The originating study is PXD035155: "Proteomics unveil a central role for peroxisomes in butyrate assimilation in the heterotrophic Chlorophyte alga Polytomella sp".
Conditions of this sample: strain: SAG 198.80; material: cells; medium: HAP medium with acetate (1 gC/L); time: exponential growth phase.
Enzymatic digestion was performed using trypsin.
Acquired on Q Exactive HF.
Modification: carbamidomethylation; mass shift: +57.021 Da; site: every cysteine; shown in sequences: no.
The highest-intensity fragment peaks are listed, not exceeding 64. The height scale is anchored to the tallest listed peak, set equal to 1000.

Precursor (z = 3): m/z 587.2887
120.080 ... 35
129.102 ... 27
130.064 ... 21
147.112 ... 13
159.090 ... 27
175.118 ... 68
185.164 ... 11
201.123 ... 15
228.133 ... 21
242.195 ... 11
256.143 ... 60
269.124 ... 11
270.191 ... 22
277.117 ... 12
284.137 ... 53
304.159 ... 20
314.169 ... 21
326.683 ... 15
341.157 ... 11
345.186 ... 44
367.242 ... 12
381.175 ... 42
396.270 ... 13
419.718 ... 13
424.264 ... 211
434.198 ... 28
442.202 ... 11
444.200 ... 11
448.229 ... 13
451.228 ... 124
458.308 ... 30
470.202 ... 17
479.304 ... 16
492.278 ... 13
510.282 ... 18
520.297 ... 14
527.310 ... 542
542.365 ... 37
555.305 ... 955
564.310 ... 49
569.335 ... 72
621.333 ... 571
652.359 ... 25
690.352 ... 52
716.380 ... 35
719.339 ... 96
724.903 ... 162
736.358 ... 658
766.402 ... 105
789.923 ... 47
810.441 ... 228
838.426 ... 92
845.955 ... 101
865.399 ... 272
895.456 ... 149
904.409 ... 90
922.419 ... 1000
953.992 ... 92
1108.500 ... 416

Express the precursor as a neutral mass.
1758.844 Da, where the mass equals 3 times (m/z − 1.00728).

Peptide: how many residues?
It has 15 residues.

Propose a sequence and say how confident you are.
RLPGMPWGEN[Deamidated]GLFER
Est. probability: 99%

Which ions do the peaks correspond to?
175.118 = y(1) | 304.159 = y(2) | 451.228 = y(3) | 564.310 = y(4) | 621.333 = y(5) | 736.358 = y(6) | 865.399 = y(7) | 922.419 = y(8) | 1108.500 = y(9) | 270.191 = b(2) | 367.242 = b(3) | 424.264 = b(4) | 555.305 = b(5) | 652.359 = b(6) | 326.683 = b(6)^2 | 838.426 = b(7) | 419.718 = b(7)^2 | 895.456 = b(8) | 448.229 = b(8)^2 | 434.198 = y(3)-17 | 904.409 = y(8)-18 | 242.195 = a(2) | 396.270 = a(4) | 527.310 = a(5) | 810.441 = a(7) | 256.143 = int PW-28 | 277.117 = int FE | 284.137 = int PW | 341.157 = int PWG | 470.202 = int PWGE | 120.080 = imm(F) | 159.090 = imm(W)